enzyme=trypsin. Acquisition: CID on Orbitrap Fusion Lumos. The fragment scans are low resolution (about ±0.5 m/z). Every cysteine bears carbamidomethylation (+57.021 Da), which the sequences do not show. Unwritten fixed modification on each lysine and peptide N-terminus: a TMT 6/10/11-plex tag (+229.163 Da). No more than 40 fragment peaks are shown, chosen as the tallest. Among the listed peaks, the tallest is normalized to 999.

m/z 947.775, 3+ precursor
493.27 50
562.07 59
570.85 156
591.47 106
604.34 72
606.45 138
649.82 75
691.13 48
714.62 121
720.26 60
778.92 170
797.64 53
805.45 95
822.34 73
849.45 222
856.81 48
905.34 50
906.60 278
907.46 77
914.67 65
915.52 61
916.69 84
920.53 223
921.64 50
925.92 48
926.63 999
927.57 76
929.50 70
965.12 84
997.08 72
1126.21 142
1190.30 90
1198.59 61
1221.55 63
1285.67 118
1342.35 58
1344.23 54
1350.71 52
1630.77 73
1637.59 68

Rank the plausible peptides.
SSSLSNTPHASEESSM[+15.9949]DEEQSK
Assignment confidence: 0.99

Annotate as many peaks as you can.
{"570.85": "b9 2+", "591.47": "y3", "604.34": "b4", "606.45": "b10 2+", "649.82": "b11 2+", "714.62": "b12 2+", "778.92": "b13 2+", "805.45": "b6", "822.34": "b14 2+", "849.45": "y5", "906.60": "b7", "907.46": "b7 isotope", "997.08": "b17 2+", "1126.21": "b19 2+", "1190.30": "b20 2+", "1198.59": "y8", "1285.67": "y9", "1630.77": "y12"}

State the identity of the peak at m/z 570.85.
The ion b9 2+ accounts for m/z 570.85: the first 9 residues (SSSLSNTPH), charge 2+.

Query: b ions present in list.
b4, b6, b7, b9, b10, b11, b12, b13, b14, b17, b19 and b20.

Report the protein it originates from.
Protein phosphatase Slingshot homolog 2 (SSH2, Q76I76), residues 706 to 727.

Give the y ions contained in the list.
y3, y5, y8, y9 and y12.